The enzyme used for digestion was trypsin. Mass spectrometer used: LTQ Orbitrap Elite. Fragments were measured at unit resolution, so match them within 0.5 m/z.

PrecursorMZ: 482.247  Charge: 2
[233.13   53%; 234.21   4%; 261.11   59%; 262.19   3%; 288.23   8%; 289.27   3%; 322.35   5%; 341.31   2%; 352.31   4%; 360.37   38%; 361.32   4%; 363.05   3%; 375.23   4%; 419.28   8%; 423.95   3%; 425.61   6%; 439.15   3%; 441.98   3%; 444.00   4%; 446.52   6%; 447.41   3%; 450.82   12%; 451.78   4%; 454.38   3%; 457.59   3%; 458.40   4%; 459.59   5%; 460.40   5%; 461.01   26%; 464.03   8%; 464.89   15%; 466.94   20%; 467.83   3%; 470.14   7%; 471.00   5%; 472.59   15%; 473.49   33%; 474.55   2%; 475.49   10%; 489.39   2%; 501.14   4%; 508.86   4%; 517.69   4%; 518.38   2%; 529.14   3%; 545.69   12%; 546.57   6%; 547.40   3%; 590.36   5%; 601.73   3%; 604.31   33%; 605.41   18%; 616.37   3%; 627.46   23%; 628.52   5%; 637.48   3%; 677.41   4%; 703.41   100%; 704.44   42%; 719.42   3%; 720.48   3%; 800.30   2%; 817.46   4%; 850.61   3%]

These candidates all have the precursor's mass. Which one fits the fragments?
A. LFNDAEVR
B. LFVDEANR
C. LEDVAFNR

B; LFVDEANR. Matches among the b and y ions: 7 for A, 10 for B and 5 for C.

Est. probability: 98%
Annotation: 233.13 = a2, 261.11 = b2, 360.37 = b3 or y3, 473.49 = prec-H2O++, 475.49 = b4, 489.39 = y4, 604.31 = y5, 703.41 = y6, 704.44 = y6 iso1, 850.61 = y7